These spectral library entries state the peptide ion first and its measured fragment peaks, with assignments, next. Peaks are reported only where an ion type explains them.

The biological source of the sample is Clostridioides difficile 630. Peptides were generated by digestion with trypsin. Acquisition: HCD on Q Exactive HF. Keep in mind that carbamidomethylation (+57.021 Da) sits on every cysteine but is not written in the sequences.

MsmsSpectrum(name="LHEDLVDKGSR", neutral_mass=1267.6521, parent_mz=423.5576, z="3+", mz=[110.072,175.119,215.625,223.156,224.138,244.129,245.077,251.150,267.109,281.650,319.173,331.186,358.163,364.126,380.193,382.136,385.863,387.726,445.243,447.268,495.221,500.758,509.765,562.295,578.295,580.312,608.306,644.330,889.473,1018.514], h=[0.888,0.258,0.063,0.165,0.197,0.073,0.152,0.562,0.165,0.064,0.879,0.079,0.074,0.071,0.146,0.180,0.618,0.134,0.075,0.875,0.665,0.211,0.247,1.000,0.228,0.074,0.277,0.330,0.152,0.081], ion=["immonium H","y1","y4-NH3(2+)","a2","y4(2+)","internal-DK","internal-ED","b2","internal-HE","y5(2+)","y3","y6(2+)","internal-EDL","internal-HED-H2O","b3","internal-HED","y10(3+)","y7(2+)","y8(2+)","y4","b4","y9-H2O(2+)","y9(2+)","y5","y10(2+)","a5","b5","y6-NH3","y8","y9"])
Conf.: secure

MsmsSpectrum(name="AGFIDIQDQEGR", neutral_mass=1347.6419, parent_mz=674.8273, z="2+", mz=[120.081,158.092,175.119,177.102,201.123,205.098,229.118,232.140,233.165,242.151,244.093,261.159,276.134,318.179,357.176,361.181,361.223,376.187,389.216,433.207,471.228,472.214,476.250,486.235,489.242,504.248,604.269,714.319,715.306,732.328,845.412,943.416,960.438,1073.522], h=[1.000,0.016,0.044,0.027,0.041,0.028,0.037,0.107,0.122,0.011,0.038,0.016,0.340,0.013,0.017,0.032,0.078,0.067,0.029,0.012,0.011,0.044,0.029,0.011,0.208,0.079,0.196,0.058,0.095,0.403,0.381,0.058,0.905,0.201], ion=["immonium F","y1-NH3","y1","internal-GF-CO","internal-ID-CO","internal-GF","internal-ID","y2","internal-FI-CO","internal-IQ","internal-QD","internal-FI","b3","internal-GFI","internal-DIQ","y3","a4","internal-FID","b4","internal-GFID","y4-H2O","y4-NH3","a5","b5-H2O","y4","b5","y5","y6-H2O","y6-NH3","y6","y7","y8-NH3","y8","y9"])
Conf.: secure